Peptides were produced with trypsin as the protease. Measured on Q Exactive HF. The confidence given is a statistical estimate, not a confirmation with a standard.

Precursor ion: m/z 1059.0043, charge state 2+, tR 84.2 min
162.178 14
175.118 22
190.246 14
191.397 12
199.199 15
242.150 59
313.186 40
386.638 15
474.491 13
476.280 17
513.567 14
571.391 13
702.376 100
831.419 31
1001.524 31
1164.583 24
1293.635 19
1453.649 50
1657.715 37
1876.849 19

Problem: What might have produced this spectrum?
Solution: LQAFGFC[Carbamidomethyl]EYK[Acetyl]EPESTLR 99%

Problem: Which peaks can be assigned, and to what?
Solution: y1 (175.118), b2 (242.150), b3 (313.186), y4 (476.280), y6 (702.376), y7 (831.419), y8 (1001.524), y9 (1164.583), y10 (1293.635), y11 (1453.649)

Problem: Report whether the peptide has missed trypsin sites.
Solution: It has none.

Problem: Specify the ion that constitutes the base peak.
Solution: The peak at m/z 702.376 is assigned to y6, which represents the last 6 residues (PESTLR), charge 1+.

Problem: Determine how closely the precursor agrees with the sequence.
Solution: A theoretical m/z of 1059.0040 puts the error at +0.2 ppm.

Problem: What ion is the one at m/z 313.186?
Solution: It is b3 at m/z 313.186: the first 3 residues (LQA), charge 1+.